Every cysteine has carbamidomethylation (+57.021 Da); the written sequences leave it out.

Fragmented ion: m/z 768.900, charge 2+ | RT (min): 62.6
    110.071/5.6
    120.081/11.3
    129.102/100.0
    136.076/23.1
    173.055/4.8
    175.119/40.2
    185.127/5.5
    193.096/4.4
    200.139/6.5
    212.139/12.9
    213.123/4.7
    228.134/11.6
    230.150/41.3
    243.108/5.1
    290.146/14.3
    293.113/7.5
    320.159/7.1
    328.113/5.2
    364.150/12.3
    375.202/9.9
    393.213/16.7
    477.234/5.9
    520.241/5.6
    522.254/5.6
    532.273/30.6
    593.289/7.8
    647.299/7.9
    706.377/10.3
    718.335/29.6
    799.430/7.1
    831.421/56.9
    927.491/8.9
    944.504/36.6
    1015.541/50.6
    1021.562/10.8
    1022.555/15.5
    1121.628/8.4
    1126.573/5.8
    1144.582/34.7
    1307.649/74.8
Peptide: TKYEAIIADLEDR
Est. probability: 99%
Not ruled out: none found
PTMs: none
Molecular formula: C67H109N17O24
Monoisotopic mass: 1535.7831 Da
Share of listed intensity explained: 71%
Observed mass: 1535.785 Da
Stretches of unproven order: T1-K2, L10-E11
Identified fragments: imm(Y) 136.076, y1 175.119, int. AI 185.127, b2-H2O 212.139, b2-NH3 213.123, b2 230.150, y2 290.146, int. YE 293.113, int. YEA 364.150, b3-H2O 375.202, b3 393.213, int. YEAI 477.234, b4 522.254, y4 532.273, b5 593.289, y5 647.299, b6 706.377, y6 718.335, y7 831.421, y8 944.504, y9 1015.541, y10-H2O 1126.573, y10 1144.582, y11 1307.649

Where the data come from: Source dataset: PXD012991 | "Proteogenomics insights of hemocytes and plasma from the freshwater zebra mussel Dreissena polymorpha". Species: Dreissena polymorpha. Enzyme used for proteolysis: trypsin. Instrument used: Q Exactive.